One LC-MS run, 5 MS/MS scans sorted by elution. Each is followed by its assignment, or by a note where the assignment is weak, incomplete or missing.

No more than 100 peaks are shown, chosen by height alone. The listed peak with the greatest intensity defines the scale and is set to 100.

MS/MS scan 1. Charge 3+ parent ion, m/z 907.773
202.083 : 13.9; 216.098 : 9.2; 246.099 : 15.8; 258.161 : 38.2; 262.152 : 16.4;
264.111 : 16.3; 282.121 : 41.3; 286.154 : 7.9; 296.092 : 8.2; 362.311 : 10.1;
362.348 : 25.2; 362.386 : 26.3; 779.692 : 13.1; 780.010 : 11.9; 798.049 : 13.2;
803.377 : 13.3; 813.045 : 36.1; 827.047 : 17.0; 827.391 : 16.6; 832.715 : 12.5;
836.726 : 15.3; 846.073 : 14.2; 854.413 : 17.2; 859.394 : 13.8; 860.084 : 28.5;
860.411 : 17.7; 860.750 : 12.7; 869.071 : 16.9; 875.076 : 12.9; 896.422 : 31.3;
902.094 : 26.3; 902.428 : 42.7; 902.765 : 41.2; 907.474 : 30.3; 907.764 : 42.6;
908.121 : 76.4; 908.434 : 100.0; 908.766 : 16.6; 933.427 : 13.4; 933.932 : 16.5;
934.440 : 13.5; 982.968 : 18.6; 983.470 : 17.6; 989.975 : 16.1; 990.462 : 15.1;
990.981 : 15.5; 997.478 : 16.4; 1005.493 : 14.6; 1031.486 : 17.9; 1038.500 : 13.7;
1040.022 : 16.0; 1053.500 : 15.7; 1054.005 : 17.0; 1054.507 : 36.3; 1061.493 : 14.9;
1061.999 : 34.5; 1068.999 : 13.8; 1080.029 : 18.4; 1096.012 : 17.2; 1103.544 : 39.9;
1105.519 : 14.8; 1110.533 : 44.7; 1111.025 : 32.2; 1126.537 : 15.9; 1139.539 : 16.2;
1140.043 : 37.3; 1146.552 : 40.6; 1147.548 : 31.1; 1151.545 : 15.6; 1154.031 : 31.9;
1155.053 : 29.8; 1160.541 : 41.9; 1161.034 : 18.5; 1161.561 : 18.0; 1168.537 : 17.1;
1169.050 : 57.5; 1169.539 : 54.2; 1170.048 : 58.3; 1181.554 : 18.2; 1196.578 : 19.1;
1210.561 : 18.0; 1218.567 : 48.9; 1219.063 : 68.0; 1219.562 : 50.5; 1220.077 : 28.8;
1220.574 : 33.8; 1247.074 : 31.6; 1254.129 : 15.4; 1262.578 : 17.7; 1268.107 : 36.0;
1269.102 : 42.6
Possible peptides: no peptide assigned

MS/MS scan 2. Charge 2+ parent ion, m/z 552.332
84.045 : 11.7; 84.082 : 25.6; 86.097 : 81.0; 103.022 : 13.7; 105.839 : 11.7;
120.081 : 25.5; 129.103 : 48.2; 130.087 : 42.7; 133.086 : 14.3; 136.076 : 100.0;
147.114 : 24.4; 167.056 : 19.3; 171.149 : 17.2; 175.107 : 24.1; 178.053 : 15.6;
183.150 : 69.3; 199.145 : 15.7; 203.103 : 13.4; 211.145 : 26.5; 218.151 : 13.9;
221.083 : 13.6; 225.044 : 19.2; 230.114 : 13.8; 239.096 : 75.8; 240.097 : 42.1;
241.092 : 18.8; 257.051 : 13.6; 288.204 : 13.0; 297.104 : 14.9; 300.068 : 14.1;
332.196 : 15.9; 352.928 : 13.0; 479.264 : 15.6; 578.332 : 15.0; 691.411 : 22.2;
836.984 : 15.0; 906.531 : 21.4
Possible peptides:
1. TTPLLVFANK, very likely
Mods: none | Molecular formula: C52H86N12O14 | Theoretical neutral mass: 1102.6386 Da | Taxon: Dictyostelium discoideum | Order taken from the database: P3-L4, A8-N9
Matched peaks: [(147.114, "y1"), (332.196, "y3"), (479.264, "y4"), (578.332, "y5"), (691.411, "y6"), (203.103, "b2"), (129.103, "y1-H2O"), (130.087, "y1-NH3"), (175.107, "a2"), (84.082, "immonium K-NH3"), (86.097, "immonium L/I"), (120.081, "immonium F")]

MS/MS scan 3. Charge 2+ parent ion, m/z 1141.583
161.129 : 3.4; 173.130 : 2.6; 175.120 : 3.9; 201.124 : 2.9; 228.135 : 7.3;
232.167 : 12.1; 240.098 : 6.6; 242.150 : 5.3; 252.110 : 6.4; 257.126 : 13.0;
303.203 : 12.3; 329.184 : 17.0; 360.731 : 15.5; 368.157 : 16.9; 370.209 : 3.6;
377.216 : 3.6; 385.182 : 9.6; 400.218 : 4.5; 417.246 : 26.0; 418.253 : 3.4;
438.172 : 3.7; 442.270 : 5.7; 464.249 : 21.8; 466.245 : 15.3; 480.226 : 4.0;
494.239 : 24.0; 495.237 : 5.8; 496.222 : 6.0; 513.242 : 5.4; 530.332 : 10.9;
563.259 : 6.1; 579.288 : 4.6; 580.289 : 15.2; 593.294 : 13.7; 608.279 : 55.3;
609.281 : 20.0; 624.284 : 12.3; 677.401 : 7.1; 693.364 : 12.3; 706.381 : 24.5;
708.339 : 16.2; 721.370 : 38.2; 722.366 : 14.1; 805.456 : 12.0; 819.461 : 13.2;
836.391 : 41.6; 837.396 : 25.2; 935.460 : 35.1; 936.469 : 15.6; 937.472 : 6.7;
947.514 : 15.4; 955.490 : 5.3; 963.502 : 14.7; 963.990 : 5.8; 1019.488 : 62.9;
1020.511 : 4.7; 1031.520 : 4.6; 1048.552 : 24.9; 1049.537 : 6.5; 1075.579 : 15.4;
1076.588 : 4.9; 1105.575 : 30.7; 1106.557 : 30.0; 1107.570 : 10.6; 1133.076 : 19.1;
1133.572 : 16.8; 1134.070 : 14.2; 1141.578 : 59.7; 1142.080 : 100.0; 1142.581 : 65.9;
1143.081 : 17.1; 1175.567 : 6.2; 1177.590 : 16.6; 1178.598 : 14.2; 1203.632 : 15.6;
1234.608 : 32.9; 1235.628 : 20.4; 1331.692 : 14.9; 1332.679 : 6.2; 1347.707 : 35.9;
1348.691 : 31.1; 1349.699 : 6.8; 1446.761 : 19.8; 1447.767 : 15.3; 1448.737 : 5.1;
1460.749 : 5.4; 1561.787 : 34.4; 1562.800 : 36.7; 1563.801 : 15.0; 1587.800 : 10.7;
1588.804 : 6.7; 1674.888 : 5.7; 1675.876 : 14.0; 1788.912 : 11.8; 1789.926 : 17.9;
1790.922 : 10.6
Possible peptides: not identified

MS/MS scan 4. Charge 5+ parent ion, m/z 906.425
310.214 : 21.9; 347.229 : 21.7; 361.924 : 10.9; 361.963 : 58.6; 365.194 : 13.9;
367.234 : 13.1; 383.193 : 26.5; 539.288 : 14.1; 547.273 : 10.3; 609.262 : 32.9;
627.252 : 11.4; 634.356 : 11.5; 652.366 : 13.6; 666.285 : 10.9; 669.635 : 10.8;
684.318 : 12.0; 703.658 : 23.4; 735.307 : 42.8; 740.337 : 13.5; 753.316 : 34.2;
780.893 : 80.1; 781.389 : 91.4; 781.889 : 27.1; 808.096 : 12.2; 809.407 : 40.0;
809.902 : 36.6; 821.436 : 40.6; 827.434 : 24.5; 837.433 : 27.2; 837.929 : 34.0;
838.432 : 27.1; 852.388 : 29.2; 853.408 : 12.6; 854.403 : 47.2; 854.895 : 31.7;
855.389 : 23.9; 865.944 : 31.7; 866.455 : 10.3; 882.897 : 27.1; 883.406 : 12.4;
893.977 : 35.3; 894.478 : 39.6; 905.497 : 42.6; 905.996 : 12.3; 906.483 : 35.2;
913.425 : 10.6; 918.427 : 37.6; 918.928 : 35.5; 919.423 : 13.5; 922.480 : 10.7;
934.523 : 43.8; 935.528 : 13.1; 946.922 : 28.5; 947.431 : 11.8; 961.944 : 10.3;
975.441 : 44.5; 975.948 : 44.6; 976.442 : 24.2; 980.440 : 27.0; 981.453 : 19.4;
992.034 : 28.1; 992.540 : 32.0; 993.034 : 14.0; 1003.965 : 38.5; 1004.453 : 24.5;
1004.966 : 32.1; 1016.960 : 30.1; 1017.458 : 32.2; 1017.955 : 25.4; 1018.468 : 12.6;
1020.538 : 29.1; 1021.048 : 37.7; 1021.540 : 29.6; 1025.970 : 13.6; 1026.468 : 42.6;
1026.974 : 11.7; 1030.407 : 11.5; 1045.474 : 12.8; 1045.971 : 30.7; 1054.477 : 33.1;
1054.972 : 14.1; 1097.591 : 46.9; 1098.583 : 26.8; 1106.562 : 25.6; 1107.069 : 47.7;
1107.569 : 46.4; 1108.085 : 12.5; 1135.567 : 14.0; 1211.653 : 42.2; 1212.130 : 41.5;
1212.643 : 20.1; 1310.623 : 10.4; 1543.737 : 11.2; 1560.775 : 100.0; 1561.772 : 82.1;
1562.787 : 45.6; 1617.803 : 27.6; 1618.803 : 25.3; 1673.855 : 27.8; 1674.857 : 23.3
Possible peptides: no reliable match

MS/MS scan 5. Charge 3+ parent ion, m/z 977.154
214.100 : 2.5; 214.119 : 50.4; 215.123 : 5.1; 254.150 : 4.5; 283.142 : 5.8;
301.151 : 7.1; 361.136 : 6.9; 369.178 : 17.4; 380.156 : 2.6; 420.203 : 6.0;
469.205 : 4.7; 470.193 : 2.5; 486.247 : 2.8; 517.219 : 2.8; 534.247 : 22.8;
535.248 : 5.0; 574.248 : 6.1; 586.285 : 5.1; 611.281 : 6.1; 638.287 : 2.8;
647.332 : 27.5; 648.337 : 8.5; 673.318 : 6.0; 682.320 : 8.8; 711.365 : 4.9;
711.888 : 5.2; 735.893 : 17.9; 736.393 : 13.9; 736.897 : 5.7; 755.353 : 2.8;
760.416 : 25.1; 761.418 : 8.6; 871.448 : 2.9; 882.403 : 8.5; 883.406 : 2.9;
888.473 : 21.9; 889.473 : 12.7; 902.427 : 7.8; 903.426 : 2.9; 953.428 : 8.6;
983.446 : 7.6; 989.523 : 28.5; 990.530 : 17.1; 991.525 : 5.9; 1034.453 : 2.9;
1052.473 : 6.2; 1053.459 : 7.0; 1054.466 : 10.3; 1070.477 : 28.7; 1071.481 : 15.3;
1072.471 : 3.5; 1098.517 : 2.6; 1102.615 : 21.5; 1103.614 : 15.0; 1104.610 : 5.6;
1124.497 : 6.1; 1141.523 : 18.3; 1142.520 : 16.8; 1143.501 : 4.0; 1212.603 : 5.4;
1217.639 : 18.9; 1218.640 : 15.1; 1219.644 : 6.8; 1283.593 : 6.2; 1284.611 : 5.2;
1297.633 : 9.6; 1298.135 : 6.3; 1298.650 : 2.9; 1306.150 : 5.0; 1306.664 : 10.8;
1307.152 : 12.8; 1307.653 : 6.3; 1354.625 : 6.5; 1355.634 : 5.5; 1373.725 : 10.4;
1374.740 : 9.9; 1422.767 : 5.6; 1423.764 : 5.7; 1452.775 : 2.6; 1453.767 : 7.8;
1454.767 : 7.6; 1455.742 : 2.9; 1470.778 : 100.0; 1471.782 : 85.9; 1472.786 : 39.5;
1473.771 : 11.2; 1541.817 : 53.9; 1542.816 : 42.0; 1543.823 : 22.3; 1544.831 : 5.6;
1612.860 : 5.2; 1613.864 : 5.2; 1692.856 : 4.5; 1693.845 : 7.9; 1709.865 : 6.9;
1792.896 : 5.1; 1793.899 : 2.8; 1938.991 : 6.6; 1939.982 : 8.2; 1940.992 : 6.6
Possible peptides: not identified

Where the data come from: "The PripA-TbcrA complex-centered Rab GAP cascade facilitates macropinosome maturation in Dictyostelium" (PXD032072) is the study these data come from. Sample organism: Dictyostelium discoideum. The study identifies the PripA-TbcrA complex acting as a Rab GAP cascade during macropinosome maturation in Dictyostelium. Proteins bound to PripA-GFP were pulled down with anti-GFP beads, separated by SDS-PAGE, and each lane was cut into three slices for LC-MS/MS. The proteins were cleaved with trypsin. Instrument: Q Exactive; fragmentation: HCD.